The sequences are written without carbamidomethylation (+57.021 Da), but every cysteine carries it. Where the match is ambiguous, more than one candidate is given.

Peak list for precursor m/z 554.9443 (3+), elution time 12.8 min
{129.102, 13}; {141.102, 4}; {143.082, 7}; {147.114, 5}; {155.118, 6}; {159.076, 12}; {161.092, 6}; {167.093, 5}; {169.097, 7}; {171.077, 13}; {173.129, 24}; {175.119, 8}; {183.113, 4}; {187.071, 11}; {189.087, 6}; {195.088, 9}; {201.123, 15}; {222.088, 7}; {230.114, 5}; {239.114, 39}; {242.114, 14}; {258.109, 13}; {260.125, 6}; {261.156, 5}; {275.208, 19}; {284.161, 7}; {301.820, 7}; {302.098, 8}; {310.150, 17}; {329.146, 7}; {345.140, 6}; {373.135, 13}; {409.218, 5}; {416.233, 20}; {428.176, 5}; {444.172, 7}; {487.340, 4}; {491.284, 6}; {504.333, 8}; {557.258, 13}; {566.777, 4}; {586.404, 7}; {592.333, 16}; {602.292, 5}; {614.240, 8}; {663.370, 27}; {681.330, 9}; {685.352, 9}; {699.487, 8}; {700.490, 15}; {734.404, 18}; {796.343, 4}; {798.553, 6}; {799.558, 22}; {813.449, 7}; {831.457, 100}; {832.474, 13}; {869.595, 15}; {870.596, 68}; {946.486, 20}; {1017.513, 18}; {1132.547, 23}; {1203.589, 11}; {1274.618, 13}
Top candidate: LSTSAAN[+0.9840]ADPAATTDKK
Assignment confidence: very strong, 99%
Modified residues: deamidation on N7
Chemical formula: C68H115N19O29
Theoretical neutral mass: 1661.8108 Da
Precursor error: +0.2 ppm
Matched intensity: 64%
From protein: Uncharacterized protein (SMACR_01839, A0A8S9A0M4)
Species: Sordaria macrospora
Assignments:
{129.102, 13} = y1-H2O; {141.102, 4} = PA-CO internal; {143.082, 7} = AA internal; {147.114, 5} = y1; {155.118, 6} = none; {159.076, 12} = SA internal; {161.092, 6} = ST-CO internal; {167.093, 5} = none; {169.097, 7} = PA internal; {171.077, 13} = ST-H2O internal; {173.129, 24} = a2; {175.119, 8} = none; {183.113, 4} = b2-H2O; {187.071, 11} = AN[+0.9840] internal; {189.087, 6} = ST internal; {195.088, 9} = none; {201.123, 15} = b2; {222.088, 7} = none; {230.114, 5} = SAA internal; {239.114, 39} = none; {242.114, 14} = TSA-H2O internal; {258.109, 13} = AAN[+0.9840] internal; {260.125, 6} = TSA internal; {261.156, 5} = none; {275.208, 19} = y2; {284.161, 7} = b3-H2O; {301.820, 7} = none; {302.098, 8} = N[+0.9840]AD internal; {310.150, 17} = none; {329.146, 7} = AAN[+0.9840]A internal; {345.140, 6} = SAAN[+0.9840] internal; {373.135, 13} = AN[+0.9840]AD internal; {409.218, 5} = none; {416.233, 20} = y8++; {428.176, 5} = none; {444.172, 7} = none; {487.340, 4} = none; {491.284, 6} = y4; {504.333, 8} = none; {557.258, 13} = PAATTD internal; {566.777, 4} = y11++; {586.404, 7} = none; {592.333, 16} = y5; {602.292, 5} = y12++; {614.240, 8} = none; {663.370, 27} = y6; {681.330, 9} = y14++; {685.352, 9} = none; {699.487, 8} = none; {700.490, 15} = none; {734.404, 18} = y7; {796.343, 4} = none; {798.553, 6} = none; {799.558, 22} = none; {813.449, 7} = y8-H2O; {831.457, 100} = y8; {832.474, 13} = none; {869.595, 15} = none; {870.596, 68} = none; {946.486, 20} = y9; {1017.513, 18} = y10; {1132.547, 23} = y11; {1203.589, 11} = y12; {1274.618, 13} = y13

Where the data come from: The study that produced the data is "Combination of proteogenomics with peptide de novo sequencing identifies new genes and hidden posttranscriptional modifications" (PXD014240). Source species: Sordaria macrospora. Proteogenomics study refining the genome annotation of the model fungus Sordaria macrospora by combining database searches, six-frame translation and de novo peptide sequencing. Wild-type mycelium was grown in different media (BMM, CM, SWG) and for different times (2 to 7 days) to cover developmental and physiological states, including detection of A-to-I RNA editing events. Sample conditions: strain: R19027 (wild type); genotype: wild type; genome: PRJNA391581; material: mycelium; time: 7 days; medium: BMM liquid medium; method: trypsin digestion, pH 8. Proteins were cut into peptides with trypsin.